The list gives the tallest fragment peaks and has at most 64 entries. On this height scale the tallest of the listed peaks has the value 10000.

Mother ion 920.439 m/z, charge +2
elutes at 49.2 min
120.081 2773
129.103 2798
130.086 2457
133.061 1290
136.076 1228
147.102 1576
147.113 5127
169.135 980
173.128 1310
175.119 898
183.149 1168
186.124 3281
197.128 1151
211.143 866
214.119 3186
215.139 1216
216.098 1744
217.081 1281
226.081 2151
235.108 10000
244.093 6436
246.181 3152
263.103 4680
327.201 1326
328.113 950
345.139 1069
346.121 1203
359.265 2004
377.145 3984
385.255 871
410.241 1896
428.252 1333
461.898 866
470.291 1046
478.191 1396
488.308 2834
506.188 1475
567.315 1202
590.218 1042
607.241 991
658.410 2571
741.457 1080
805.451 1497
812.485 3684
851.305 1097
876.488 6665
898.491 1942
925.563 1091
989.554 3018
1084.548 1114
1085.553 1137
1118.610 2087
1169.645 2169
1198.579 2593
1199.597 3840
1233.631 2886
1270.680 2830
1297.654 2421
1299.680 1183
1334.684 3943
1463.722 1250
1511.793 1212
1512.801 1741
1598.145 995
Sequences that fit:
  DFNETDEIAM[Oxidation]GIEIVK (prob. 0.99)
Modifications: oxidation on M10
Backbone bonds with an ion: 13 of 15
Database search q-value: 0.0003
Measured neutral mass: 1838.863 Da
Order taken from the database: D1-F2, G11-I12
Peaks accounted for:
147.113,y1
246.181,y2
359.265,y3
488.308,y4
658.410,y6
805.451,y7
876.488,y8
1118.610,y10
1233.631,y11
1334.684,y12
1463.722,y13
263.103,b2
377.145,b3
506.188,b4
607.241,b5
851.305,b7
129.103,y1-H2O
130.086,y1-NH3
470.291,y4-H2O
812.485,y8-CH4SO
1169.645,y11-CH4SO
1270.680,y12-CH4SO
235.108,a2
478.191,a4
216.098,NE-CO internal
217.081,TD internal
226.081,NE-H2O internal
244.093,NE internal
328.113,ETD-H2O internal
345.139,NET internal
346.121,ETD internal
120.081,F immonium

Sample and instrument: Peptides were generated by digestion with trypsin. Setup: Q Exactive HF, HCD.